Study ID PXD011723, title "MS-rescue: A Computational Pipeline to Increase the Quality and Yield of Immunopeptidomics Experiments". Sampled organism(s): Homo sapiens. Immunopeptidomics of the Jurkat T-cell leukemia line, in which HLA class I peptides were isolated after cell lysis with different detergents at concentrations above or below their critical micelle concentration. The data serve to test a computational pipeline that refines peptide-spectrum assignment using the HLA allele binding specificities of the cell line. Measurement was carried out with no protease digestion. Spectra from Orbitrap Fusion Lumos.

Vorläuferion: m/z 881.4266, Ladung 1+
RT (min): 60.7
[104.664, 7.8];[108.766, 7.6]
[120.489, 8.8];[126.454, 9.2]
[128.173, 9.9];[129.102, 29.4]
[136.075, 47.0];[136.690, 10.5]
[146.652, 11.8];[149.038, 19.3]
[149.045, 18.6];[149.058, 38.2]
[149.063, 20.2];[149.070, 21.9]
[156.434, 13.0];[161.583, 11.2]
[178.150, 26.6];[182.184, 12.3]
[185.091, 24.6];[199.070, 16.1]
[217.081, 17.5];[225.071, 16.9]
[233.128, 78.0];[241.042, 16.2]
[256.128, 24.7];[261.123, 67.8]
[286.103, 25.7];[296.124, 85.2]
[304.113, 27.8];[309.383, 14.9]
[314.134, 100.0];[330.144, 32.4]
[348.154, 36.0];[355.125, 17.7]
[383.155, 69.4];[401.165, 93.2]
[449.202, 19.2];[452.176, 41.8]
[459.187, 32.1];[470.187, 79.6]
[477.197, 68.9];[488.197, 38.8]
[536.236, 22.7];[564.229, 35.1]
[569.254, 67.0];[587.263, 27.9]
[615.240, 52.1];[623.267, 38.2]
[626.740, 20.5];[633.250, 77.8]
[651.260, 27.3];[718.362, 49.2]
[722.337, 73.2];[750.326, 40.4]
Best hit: YPSESSVL
ID confidence: leaning, 80%
Alternative assignments: DTPSSVIY [doubtful, 15%]
Interpreted peaks, taking the likeliest candidate: 136.075 (Y immonium), 233.128 (a2), 261.123 (b2), 286.103 (int. SES-H2O), 296.124 (int. PSE-H2O), 304.113 (int. SES), 314.134 (int. PSE), 348.154 (b3), 401.165 (int. PSES), 449.202 (a4), 459.187 (b4-H2O), 477.197 (b4), 488.197 (int. PSESS), 536.236 (a5), 564.229 (b5), 587.263 (int. PSESSV), 623.267 (a6), 633.250 (b6-H2O), 651.260 (b6), 718.362 (y7), 722.337 (a7), 750.326 (b7)